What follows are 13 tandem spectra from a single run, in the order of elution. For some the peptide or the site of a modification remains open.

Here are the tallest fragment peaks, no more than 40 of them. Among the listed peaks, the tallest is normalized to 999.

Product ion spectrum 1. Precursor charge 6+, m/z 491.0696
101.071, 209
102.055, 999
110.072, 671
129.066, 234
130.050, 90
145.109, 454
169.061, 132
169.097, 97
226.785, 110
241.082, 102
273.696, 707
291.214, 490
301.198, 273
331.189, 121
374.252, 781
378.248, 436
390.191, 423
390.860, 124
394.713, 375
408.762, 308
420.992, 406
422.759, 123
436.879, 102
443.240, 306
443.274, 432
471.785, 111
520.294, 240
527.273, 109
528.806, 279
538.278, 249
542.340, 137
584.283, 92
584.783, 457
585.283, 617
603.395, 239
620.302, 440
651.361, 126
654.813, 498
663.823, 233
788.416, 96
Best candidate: [iTRAQ4plex]-WLHSGRGDDASEEGQNGSS[Phospho]PK[iTRAQ4plex]SK[iTRAQ4plex]
Reliability: 0.70
Alternatives: [iTRAQ4plex]-WLHSGRGDDAS[Phospho]EEGQNGSSPK[iTRAQ4plex]SK[iTRAQ4plex] 0.15
The doubt is over which residue is modified.
Neutral mass: 2940.374 Da
What each peak is, assuming the first: 291.214: y1; 378.248: y2; 374.252: y4++; 331.189: b1; 527.273: b8++; 584.783: b9++; 390.191: b9+++; 620.302: b10++; 663.823: b11++; 408.762: y5-H3PO4++; 654.813: b11-H2O++; 101.071: imm. Q; 102.055: imm. E; 110.072: imm. H; 145.109: cleaved tag; 585.283: b9++ M+1

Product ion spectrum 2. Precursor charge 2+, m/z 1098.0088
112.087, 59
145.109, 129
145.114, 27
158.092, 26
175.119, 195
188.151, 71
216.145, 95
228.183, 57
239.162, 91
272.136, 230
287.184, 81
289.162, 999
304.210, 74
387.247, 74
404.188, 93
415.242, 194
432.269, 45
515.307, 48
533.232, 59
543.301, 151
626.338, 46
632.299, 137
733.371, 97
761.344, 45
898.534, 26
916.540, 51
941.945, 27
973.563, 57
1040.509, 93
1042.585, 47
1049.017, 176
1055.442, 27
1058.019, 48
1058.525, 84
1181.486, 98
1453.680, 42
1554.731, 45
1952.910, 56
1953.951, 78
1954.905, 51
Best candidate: [iTRAQ4plex]-AAQQTK[iTRAQ4plex]GS[Phospho]YMEVEDNR
Reliability: 0.99
Neutral mass: 2194.003 Da
What each peak is: 175.119: y1; 289.162: y2; 404.188: y3; 533.232: y4; 632.299: y5; 761.344: y6; 1055.442: y8; 216.145: b1; 287.184: b2; 415.242: b3; 543.301: b4; 916.540: b6; 973.563: b7; 158.092: y1-NH3; 272.136: y2-NH3; 1181.486: y10-H3PO4; 1453.680: y11-H3PO4; 1554.731: y12-H3PO4; 626.338: b5-H2O; 898.534: b6-H2O; 1042.585: b8-H3PO4; 733.371: b11-H3PO4++; 188.151: a1; 387.247: a3; 515.307: a4; 1049.017: prec-H3PO4++; 112.087: imm. R-NH3; 145.109: cleaved tag

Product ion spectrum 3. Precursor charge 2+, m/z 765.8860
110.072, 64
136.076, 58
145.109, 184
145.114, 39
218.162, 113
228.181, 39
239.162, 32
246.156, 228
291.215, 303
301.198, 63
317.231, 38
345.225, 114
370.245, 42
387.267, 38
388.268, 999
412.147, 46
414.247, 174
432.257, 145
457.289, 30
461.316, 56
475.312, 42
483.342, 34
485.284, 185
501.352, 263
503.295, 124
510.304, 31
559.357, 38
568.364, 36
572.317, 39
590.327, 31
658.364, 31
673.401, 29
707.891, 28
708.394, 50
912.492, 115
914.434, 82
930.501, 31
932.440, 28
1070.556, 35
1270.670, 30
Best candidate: [iTRAQ4plex]-TVSASS[Phospho]TGDLPK[iTRAQ4plex]
Reliability: 0.70
Alternatives: [iTRAQ4plex]-TVSASST[Phospho]GDLPK[iTRAQ4plex] 0.25
The doubt is over which residue is modified.
Neutral mass: 1529.757 Da
What each peak is, assuming the first: 291.215: y1; 388.268: y2; 501.352: y3; 673.401: y5; 246.156: b1; 345.225: b2; 432.257: b3; 503.295: b4; 590.327: b5; 483.342: y3-H2O; 930.501: y8-H3PO4; 414.247: b3-H2O; 485.284: b4-H2O; 572.317: b5-H2O; 932.440: b9-H3PO4; 218.162: a1; 317.231: a2; 145.109: cleaved tag

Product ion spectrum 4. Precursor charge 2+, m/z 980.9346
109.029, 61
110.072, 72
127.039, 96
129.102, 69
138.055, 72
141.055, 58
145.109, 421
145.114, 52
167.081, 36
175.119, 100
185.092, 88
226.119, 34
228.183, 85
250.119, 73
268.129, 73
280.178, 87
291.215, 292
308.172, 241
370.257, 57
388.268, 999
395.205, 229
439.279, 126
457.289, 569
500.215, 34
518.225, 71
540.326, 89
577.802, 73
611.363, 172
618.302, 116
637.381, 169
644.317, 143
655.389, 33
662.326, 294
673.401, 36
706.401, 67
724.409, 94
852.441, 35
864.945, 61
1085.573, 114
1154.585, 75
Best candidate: [iTRAQ4plex]-YSPTS[Phospho]PTYSPTS[Phospho]PK[iTRAQ4plex]
Reliability: 0.35
Alternatives: [iTRAQ4plex]-YSPTS[Phospho]PTYS[Phospho]PTSPK[iTRAQ4plex] 0.20; [iTRAQ4plex]-YSPTSPTYS[Phospho]PTS[Phospho]PK[iTRAQ4plex] 0.15; [iTRAQ4plex]-YSPT[Phospho]SPTYSPTS[Phospho]PK[iTRAQ4plex] 0.10
The doubt is over which residue is modified.
Neutral mass: 1959.855 Da
What each peak is, assuming the first: 291.215: y1; 388.268: y2; 308.172: b1; 395.205: b2; 370.257: y2-H2O; 457.289: y3-H3PO4; 655.389: y5-H3PO4; 662.326: b5-H3PO4; 280.178: a1; 167.081: int SP-H2O; 185.092: int SP; 145.109: cleaved tag

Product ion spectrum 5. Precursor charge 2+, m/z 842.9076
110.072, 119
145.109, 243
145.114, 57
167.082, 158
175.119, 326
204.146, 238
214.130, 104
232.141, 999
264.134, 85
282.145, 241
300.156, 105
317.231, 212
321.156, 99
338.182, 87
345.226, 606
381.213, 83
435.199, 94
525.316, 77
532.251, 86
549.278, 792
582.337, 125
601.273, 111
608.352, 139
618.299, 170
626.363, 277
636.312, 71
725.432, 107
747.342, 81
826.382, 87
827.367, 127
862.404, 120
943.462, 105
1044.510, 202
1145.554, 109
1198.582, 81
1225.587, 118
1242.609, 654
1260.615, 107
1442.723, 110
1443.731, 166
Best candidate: [iTRAQ4plex]-SLPTTVPES[Phospho]PNYR
Reliability: 0.80
Alternatives: [iTRAQ4plex]-SLPTT[Phospho]VPESPNYR 0.15
The doubt is over which residue is modified.
Neutral mass: 1683.801 Da
What each peak is, assuming the first: 175.119: y1; 338.182: y2; 549.278: y4; 232.141: b1; 345.226: b2; 321.156: y2-NH3; 435.199: y3-NH3; 532.251: y4-NH3; 618.299: y5-H3PO4; 747.342: y6-H3PO4; 943.462: y8-H3PO4; 1044.510: y9-H3PO4; 1145.554: y10-H3PO4; 1242.609: y11-H3PO4; 525.316: b4-H2O; 626.363: b5-H2O; 725.432: b6-H2O; 204.146: a1; 317.231: a2; 282.145: int PTT-H2O; 300.156: int PTT; 145.109: cleaved tag

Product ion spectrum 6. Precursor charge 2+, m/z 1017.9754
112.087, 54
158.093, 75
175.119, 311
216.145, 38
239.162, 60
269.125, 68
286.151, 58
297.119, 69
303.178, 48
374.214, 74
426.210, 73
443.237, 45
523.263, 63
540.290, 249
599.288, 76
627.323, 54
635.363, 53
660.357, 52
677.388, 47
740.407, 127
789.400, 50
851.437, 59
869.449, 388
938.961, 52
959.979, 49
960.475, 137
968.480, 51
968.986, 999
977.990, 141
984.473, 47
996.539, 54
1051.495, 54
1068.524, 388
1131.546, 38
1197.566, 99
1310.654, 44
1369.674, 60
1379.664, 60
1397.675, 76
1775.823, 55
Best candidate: [iTRAQ4plex]-AFTGREFDELSPS[Phospho]AQR
Reliability: 0.98
Neutral mass: 2033.936 Da
What each peak is: 175.119: y1; 303.178: y2; 374.214: y3; 216.145: b1; 677.388: b5; 1068.524: b8; 1197.566: b9; 599.288: b9++; 1310.654: b10; 1397.675: b11; 158.093: y1-NH3; 286.151: y2-NH3; 443.237: y4-H3PO4; 540.290: y5-H3PO4; 627.323: y6-H3PO4; 740.407: y7-H3PO4; 869.449: y8-H3PO4; 984.473: y9-H3PO4; 1131.546: y10-H3PO4; 660.357: b5-NH3; 789.400: b6-NH3; 1051.495: b8-NH3; 1379.664: b11-H2O; 968.986: prec-H3PO4++; 112.087: imm. R-NH3

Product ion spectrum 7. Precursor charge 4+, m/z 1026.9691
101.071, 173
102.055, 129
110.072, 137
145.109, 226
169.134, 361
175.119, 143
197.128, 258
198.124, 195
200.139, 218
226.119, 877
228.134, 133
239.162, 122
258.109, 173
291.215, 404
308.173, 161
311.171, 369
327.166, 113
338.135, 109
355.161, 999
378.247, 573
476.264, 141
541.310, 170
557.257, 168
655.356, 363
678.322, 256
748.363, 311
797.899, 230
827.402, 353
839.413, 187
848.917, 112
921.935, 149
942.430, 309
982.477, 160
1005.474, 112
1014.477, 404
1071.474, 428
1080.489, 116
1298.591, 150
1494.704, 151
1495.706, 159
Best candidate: [iTRAQ4plex]-YVS[Phospho]SDGTEK[iTRAQ4plex]EEVTM[Oxidation]QGMPQEPVNIEDGDNYSK[iTRAQ4plex]
Reliability: 0.80
Alternatives: [iTRAQ4plex]-YVSS[Phospho]DGTEK[iTRAQ4plex]EEVTM[Oxidation]QGMPQEPVNIEDGDNYSK[iTRAQ4plex] 0.15
The doubt is over which residue is modified.
Neutral mass: 4103.847 Da
What each peak is, assuming the first: 291.215: y1; 378.247: y2; 541.310: y3; 655.356: y4; 827.402: y6; 942.430: y7; 1071.474: y8; 1298.591: y10; 308.173: b1; 476.264: b3-H3PO4; 678.322: b5-H3PO4; 1495.706: b11-H3PO4; 748.363: b11-H3PO4++; 797.899: b12-H3PO4++; 921.935: b14-H3PO4++; 1014.477: b16-H3PO4++; 169.134: int PV-CO; 197.128: int PV; 198.124: int PQ-CO; 200.139: int NI-CO; 226.119: int PQ; 228.134: int NI; 258.109: int QE; 311.171: int PVN; 355.161: int PQE; 101.071: imm. Q; 102.055: imm. E; 145.109: cleaved tag

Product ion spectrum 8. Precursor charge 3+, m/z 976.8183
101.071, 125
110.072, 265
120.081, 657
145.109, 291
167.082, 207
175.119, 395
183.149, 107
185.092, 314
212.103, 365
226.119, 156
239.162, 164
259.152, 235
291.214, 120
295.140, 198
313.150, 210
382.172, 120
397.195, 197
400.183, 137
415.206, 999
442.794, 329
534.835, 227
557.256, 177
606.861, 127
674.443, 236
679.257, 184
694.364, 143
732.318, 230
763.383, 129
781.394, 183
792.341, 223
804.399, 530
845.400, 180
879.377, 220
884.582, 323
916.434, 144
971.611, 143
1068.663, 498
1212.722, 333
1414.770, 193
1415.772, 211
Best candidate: [iTRAQ4plex]-NSS[Phospho]PSISPNTSFASDGSPSPLGGIK[iTRAQ4plex]R
Reliability: 0.75
Alternatives: [iTRAQ4plex]-NS[Phospho]SPSISPNTSFASDGSPSPLGGIK[iTRAQ4plex]R 0.15
The doubt is over which residue is modified.
Neutral mass: 2927.433 Da
What each peak is, assuming the first: 175.119: y1; 674.443: y5; 884.582: y7; 442.794: y7++; 971.611: y8; 1068.663: y9; 534.835: y9++; 1212.722: y11; 606.861: y11++; 1414.770: y13; 259.152: b1; 415.206: b3-H3PO4; 679.257: b5-H2O; 792.341: b6-H2O; 879.377: b7-H2O; 167.082: int PS-H2O; 185.092: int PS; 212.103: int PN; 295.140: int PNT-H2O; 313.150: int PNT; 400.183: int SPNT; 120.081: imm. F; 145.109: cleaved tag; 1415.772: y13 M+1

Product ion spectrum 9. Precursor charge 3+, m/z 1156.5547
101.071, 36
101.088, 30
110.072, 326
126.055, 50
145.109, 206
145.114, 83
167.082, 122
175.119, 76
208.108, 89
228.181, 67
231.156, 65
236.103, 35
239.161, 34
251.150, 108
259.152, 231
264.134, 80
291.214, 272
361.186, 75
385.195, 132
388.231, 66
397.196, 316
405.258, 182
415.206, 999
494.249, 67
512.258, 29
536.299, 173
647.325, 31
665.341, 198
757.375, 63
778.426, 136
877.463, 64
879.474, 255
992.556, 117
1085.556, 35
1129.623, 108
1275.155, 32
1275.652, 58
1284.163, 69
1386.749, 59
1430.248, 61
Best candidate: [iTRAQ4plex]-NSS[Phospho]PPPS[Phospho]PNK[iTRAQ4plex]NNNAVDSGIHLTIEMNK[iTRAQ4plex]
Reliability: 0.80
Alternatives: [iTRAQ4plex]-NS[Phospho]SPPPS[Phospho]PNK[iTRAQ4plex]NNNAVDSGIHLTIEMNK[iTRAQ4plex] 0.05
The doubt is over which residue is modified.
Neutral mass: 3466.642 Da
What each peak is, assuming the first: 291.214: y1; 405.258: y2; 536.299: y3; 665.341: y4; 778.426: y5; 879.474: y6; 992.556: y7; 1129.623: y8; 1386.749: y11; 259.152: b1; 388.231: y2-NH3; 647.325: y4-H2O; 415.206: b3-H3PO4; 512.258: b4-H3PO4; 231.156: a1; 251.150: int IH; 110.072: imm. H; 145.109: cleaved tag

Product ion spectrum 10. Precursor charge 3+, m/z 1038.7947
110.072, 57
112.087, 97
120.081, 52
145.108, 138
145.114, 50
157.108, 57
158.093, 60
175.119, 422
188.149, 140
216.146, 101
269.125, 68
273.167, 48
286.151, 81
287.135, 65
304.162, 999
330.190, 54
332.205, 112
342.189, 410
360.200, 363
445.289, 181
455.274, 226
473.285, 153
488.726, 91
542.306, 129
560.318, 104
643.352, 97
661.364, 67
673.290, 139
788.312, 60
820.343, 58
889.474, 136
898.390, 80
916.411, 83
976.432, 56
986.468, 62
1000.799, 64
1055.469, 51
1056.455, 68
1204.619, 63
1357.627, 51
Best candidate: [iTRAQ4plex]-AGSISTLDSLDFARYS[Phospho]DDGNRETDER
Reliability: 0.75
Alternatives: [iTRAQ4plex]-AGSISTLDSLDFARY[Phospho]SDDGNRETDER 0.10; [iTRAQ4plex]-AGSISTLDS[Phospho]LDFARYSDDGNRETDER 0.05
The doubt is over which residue is modified.
Neutral mass: 3113.362 Da
What each peak is, assuming the first: 175.119: y1; 304.162: y2; 488.726: y8++; 216.146: b1; 273.167: b2; 360.200: b3; 473.285: b4; 560.318: b5; 661.364: b6; 889.474: b8; 1204.619: b11; 157.108: y1-H2O; 158.093: y1-NH3; 286.151: y2-H2O; 287.135: y2-NH3; 342.189: b3-H2O; 455.274: b4-H2O; 542.306: b5-H2O; 643.352: b6-H2O; 188.149: a1; 332.205: a3; 445.289: a4; 112.087: imm. R-NH3; 120.081: imm. F; 145.108: cleaved tag

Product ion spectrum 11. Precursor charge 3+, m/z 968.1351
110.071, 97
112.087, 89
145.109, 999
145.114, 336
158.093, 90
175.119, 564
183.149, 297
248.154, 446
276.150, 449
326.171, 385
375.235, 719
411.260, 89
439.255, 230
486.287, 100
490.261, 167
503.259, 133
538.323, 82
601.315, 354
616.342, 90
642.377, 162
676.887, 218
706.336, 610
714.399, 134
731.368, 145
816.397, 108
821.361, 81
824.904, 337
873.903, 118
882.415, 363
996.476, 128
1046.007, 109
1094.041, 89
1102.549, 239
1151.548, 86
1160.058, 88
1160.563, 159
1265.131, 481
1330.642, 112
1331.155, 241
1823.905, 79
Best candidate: [iTRAQ4plex]-MPIDLVIDDREGGSK[iTRAQ4plex]S[Phospho]DSEDVTR
Reliability: 0.55
Alternatives: [iTRAQ4plex]-MPIDLVIDDREGGS[Phospho]K[iTRAQ4plex]SDSEDVTR 0.45
The doubt is over which residue is modified.
Neutral mass: 2901.383 Da
What each peak is, assuming the first: 175.119: y1; 375.235: y3; 490.261: y4; 706.336: y6; 821.361: y7; 1151.548: y19++; 276.150: b1; 486.287: b3; 601.315: b4; 714.399: b5; 158.093: y1-NH3; 824.904: y14-H3PO4++; 882.415: y15-H3PO4++; 996.476: y17-H3PO4++; 1046.007: y18-H3PO4++; 1102.549: y19-H3PO4++; 1160.058: y20-H3PO4++; 1265.131: b21-H3PO4++; 248.154: a1; 326.171: int PID; 439.255: int PIDL; 538.323: int PIDLV; 112.087: imm. R-NH3; 145.109: cleaved tag; 1160.563: y20-H3PO4++ M+1

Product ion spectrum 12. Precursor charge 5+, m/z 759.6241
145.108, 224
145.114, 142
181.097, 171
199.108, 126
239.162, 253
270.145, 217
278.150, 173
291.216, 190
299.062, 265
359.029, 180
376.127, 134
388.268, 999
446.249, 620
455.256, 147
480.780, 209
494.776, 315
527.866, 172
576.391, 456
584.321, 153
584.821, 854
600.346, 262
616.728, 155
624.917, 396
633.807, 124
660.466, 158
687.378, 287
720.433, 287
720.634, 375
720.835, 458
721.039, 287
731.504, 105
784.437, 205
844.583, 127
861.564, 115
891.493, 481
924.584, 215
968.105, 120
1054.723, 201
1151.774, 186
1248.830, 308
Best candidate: [iTRAQ4plex]-AYGNK[iTRAQ4plex]S[Phospho]PPT[Phospho]PTALLSPTK[iTRAQ4plex]EPPPLLAK[iTRAQ4plex]PK[iTRAQ4plex]
Reliability: 0.80
Neutral mass: 3793.084 Da
What each peak is: 291.216: y1; 388.268: y2; 660.466: y3; 731.504: y4; 844.583: y5; 1054.723: y7; 527.866: y7++; 1151.774: y8; 576.391: y8++; 1248.830: y9; 624.917: y9++; 924.584: y13++; 616.728: y13+++; 968.105: y14++; 891.493: b6-H3PO4; 446.249: b6-H3PO4++; 494.776: b7-H3PO4++; 633.807: b9-H3PO4++; 181.097: int PT-H2O; 199.108: int PT; 270.145: int PTA; 376.127: int PPT[Phospho]; 600.346: int PTK[iTRAQ4plex]E; 145.108: cleaved tag

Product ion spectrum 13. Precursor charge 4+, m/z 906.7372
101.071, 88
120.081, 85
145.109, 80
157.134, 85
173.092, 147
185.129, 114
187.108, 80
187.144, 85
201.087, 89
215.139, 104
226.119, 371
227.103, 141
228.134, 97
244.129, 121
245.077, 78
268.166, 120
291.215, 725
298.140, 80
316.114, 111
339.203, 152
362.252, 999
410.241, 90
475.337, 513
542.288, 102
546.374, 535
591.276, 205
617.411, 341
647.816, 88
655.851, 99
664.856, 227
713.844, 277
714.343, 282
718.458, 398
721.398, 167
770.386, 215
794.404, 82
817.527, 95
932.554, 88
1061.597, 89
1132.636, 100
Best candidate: [iTRAQ4plex]-RLS[Phospho]NVSSSGSINLLESPQLATLAEDVTAALAK[iTRAQ4plex]
Reliability: 0.30
Alternatives: [iTRAQ4plex]-RLSNVSSSGS[Phospho]INLLESPQLATLAEDVTAALAK[iTRAQ4plex] 0.20; [iTRAQ4plex]-RLSNVSSS[Phospho]GSINLLESPQLATLAEDVTAALAK[iTRAQ4plex] 0.15; [iTRAQ4plex]-RLSNVSS[Phospho]SGSINLLESPQLATLAEDVTAALAK[iTRAQ4plex] 0.15
The doubt is over which residue is modified.
Neutral mass: 3622.920 Da
What each peak is, assuming the first: 291.215: y1; 362.252: y2; 475.337: y3; 546.374: y4; 617.411: y5; 718.458: y6; 817.527: y7; 932.554: y8; 1061.597: y9; 1132.636: y10; 794.404: b5; 713.844: b12++; 770.386: b13++; 591.276: b10-H2O++; 647.816: b11-H2O++; 664.856: b12-H3PO4++; 721.398: b13-H3PO4++; 157.134: int LA-CO; 173.092: int AT; 185.129: int LA; 187.108: int VS; 187.144: int TL-CO; 201.087: int AE; 215.139: int TL; 226.119: int PQ; 228.134: int IN; 244.129: int TAA; 245.077: int ED; 316.114: int AED; 339.203: int PQL; 410.241: int PQLA; 101.071: imm. Q; 145.109: cleaved tag; 714.343: b12++ M+1

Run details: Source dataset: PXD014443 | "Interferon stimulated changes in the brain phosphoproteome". Sampled organism(s): Mus musculus. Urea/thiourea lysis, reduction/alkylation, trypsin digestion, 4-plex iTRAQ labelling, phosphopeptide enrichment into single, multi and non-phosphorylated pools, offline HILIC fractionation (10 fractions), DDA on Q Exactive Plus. Conditions of this sample: material: primary astrocytes; extract: singly phosphorylated peptides; fraction: 2. The digestion used trypsin.